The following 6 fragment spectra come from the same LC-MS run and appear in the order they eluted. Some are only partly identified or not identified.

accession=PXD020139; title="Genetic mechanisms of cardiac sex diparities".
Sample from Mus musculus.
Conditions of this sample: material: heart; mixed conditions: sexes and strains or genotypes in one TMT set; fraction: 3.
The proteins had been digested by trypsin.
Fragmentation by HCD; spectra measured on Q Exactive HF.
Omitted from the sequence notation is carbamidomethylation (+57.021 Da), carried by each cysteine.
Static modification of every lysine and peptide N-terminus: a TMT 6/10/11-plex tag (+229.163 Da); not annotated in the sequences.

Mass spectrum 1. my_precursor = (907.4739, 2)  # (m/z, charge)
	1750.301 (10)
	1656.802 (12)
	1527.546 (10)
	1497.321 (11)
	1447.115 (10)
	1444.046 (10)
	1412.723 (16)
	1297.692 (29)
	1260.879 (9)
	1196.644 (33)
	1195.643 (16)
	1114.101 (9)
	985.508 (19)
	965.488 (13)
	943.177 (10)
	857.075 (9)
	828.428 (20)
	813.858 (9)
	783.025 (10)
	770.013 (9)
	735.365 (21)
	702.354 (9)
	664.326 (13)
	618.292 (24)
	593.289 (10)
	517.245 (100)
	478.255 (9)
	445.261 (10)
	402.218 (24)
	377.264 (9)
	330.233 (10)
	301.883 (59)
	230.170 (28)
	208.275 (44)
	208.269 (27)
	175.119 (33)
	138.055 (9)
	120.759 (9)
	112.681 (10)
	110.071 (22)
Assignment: GDDTPLHLAASHGHR via the M+1 peak (near certain, 99%)
Chemical formula: C74[13C]4H122N25[15N]O24
Calculated monoisotopic mass: 1811.9230 Da
Matched intensity: 50%
Cleavages seen: 9 of 14
Protein's organism: Mus musculus
Measured neutral mass: 1812.933 Da (M+1 peak)
Residues the ladder does not order: G1-D2, P5-L6, S11-H14
Marked peaks:
y1	175.119
y5	593.289
y6	664.326
y7	735.365
y9	985.508
y11	1195.643
b2	402.218
b3	517.245
b4	618.292
b6	828.428
b7	965.488
immonium H	110.071
tag ion	230.170
y11 iso1	1196.644

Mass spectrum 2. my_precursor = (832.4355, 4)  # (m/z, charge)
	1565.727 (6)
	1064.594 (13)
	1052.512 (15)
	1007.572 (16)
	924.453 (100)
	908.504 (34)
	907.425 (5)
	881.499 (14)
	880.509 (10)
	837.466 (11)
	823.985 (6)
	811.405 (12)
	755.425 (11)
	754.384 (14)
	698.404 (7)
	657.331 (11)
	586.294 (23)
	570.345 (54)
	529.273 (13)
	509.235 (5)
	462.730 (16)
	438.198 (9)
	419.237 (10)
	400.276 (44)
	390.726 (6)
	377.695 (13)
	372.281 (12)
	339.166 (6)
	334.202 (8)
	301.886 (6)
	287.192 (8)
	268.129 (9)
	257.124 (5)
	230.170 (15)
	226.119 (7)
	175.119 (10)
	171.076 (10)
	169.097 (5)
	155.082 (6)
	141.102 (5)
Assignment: GLP[Oxidation]GPP[Oxidation]GAVGPAGKDGEAGAQGAP[Oxidation]GPAGPAGER (likely, 70%)
Measured neutral mass: 3325.713 Da
Marked peaks:
y1	175.119
y5	529.273
y6	586.294
y7	657.331
y8	754.384
y8^2	377.695
y9	811.405
y10	924.453
y10^2	462.730
y12	1052.512
y18	1565.727
b1	287.192
b2	400.276
b4	570.345
b7	837.466
b8	908.504
b9	1007.572
b10	1064.594
b14^2	823.985
b15^2	881.499
y10-17	907.425
a2	372.281
a8	880.509
internal-PA-28	141.102
internal-GP	155.082
internal-PA	169.097
internal-P[Oxidation]G	171.076
internal-GPA	226.119
internal-GAQ	257.124
internal-P[Oxidation]GP	268.129
internal-PP[Oxidation]GA	339.166
internal-P[Oxidation]GPP[Oxidation]G	438.198
internal-P[Oxidation]GPP[Oxidation]GA	509.235
internal-PAGKD	698.404
internal-PAGKDG	755.425
tag ion	230.170

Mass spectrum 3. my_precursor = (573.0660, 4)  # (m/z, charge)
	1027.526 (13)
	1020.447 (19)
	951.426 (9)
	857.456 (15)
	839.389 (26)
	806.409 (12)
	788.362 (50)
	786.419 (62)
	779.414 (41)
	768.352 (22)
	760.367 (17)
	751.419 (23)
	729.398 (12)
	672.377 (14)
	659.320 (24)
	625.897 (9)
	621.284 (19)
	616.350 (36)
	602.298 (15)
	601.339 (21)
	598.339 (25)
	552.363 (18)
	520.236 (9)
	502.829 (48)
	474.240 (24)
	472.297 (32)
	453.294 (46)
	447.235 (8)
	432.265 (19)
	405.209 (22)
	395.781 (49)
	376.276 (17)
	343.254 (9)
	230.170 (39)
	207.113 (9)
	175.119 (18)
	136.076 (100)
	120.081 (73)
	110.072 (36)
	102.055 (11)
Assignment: EDQGEYSFVVDGKK via the M+1 peak (near certain, 99%)
Chemical formula: C94[13C]12H165N20[15N]3O32
Calculated monoisotopic mass: 2287.2305 Da
Matched intensity: 53%
Cleavages seen: 11 of 13
Protein's organism: Mus musculus
Measured neutral mass: 2288.235 Da (M+1 peak)
Residues the ladder does not order: E1-D2, G12-K13
Marked peaks:
y1	376.276
y3^2	395.781
y4^2	453.294
y5^2	502.829
y6^2	552.363
y7^2	625.897
b2	474.240
b3	602.298
b4	659.320
b5	788.362
b6	951.426
b7-18	1020.447
a5	760.367
immonium E	102.055
immonium F	120.081
immonium Y	136.076
tag ion	230.170

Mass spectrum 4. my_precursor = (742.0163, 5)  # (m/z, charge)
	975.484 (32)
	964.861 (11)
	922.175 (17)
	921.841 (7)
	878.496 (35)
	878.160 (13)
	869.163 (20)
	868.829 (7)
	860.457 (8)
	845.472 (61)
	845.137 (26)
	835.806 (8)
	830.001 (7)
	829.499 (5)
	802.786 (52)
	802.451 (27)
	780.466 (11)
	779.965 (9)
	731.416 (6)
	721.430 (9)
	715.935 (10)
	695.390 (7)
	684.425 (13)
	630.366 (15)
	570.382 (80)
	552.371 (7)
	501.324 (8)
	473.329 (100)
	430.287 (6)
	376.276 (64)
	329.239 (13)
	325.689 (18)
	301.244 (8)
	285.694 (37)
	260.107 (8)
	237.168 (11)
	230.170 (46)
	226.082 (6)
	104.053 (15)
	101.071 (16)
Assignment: VTAETENGKTVTVKEDQVM[Oxidation]QQNPPK via the M+2 peak (likely, 65%); alternatively VTAETEN[Deamidated]GKTVTVKEDQVM[Oxidation]QQNPPK via the M+1 peak (long shot, 35%)
Protein's organism: Mus musculus
Measured neutral mass: 3705.045 Da (M+2 peak)
Marked peaks for the leading candidate:
y1	376.276
y2	473.329
y2^2	237.168
y3	570.382
y3^2	285.694
y4	684.425
b1	329.239
b2	430.287
b3	501.324
b4	630.366
b5	731.416
b6	860.457
b12^2	845.472
b19^3	922.175
b20^3	964.861
y3-18	552.371
a1	301.244
immonium Q	101.071
immonium M	104.053
tag ion	230.170

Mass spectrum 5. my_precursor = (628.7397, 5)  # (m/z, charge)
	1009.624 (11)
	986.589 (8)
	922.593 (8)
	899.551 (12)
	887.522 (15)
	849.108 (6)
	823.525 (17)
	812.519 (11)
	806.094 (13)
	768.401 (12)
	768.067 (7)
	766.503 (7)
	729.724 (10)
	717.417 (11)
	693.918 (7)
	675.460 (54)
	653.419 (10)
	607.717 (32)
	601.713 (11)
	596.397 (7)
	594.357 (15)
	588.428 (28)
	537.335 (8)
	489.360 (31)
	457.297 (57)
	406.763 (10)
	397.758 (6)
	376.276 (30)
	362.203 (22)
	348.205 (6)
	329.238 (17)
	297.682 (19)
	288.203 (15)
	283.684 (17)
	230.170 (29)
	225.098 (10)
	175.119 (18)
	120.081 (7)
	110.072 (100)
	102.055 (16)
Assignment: VQHELDEAEERADIAESQVNKLR via the M+2 peak (very likely, 90%)
Chemical formula: C127[13C]8H223N37[15N]2O46
Calculated monoisotopic mass: 3136.6518 Da
Matched intensity: 48%
Cleavages seen: 10 of 22
Measured neutral mass: 3138.662 Da (M+2 peak)
Residues the ladder does not order: E7-D13, I14-E16, S17-K21
Marked peaks:
y1	175.119
y2	288.203
y7^2	537.335
y10^2	693.918
y17^3	729.724
y18^3	768.067
b1	329.238
b2	457.297
b3	594.357
b3^2	297.682
b4^2	362.203
immonium E	102.055
immonium H	110.072
tag ion	230.170
y18^3 iso1	768.401

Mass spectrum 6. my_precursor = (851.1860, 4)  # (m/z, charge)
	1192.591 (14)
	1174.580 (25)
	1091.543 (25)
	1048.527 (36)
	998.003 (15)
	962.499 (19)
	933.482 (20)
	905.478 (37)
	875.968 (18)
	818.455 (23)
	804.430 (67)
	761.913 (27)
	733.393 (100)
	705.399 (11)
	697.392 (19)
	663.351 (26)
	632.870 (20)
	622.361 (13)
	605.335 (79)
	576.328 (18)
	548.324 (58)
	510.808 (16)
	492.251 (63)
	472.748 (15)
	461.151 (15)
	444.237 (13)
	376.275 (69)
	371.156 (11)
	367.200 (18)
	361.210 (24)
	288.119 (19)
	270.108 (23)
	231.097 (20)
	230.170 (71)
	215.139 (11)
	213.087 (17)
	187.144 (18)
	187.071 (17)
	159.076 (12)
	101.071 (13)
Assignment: MMLQATGETITEDDIEELMKDGDK via the M+1 peak (near certain, 99%)
Chemical formula: C135[13C]12H245N30[15N]3O51S3
Calculated monoisotopic mass: 3399.7068 Da
Matched intensity: 94%
Cleavages seen: 22 of 23
Protein's organism: Mus musculus
Measured neutral mass: 3400.715 Da (M+1 peak)
Residues the ladder does not order: G22-D23
Marked peaks:
y1	376.275
y3	548.324
y4	663.351
y5^2	510.808
y6^2	576.328
y7^2	632.870
y8^2	697.392
y9^2	761.913
y10^2	818.455
y11^2	875.968
y12^2	933.482
y13^2	998.003
y14^2	1048.527
b1	361.210
b2	492.251
b3	605.335
b4	733.393
b5	804.430
b6	905.478
b7	962.499
b8	1091.543
b9	1192.591
b9-18	1174.580
a4	705.399
internal-TG	159.076
internal-GE	187.071
internal-TI-28	187.144
internal-ET-18	213.087
internal-TI	215.139
internal-ET	231.097
internal-TGE-18	270.108
internal-TGE	288.119
internal-TEDD	461.151
immonium Q	101.071
tag ion	230.170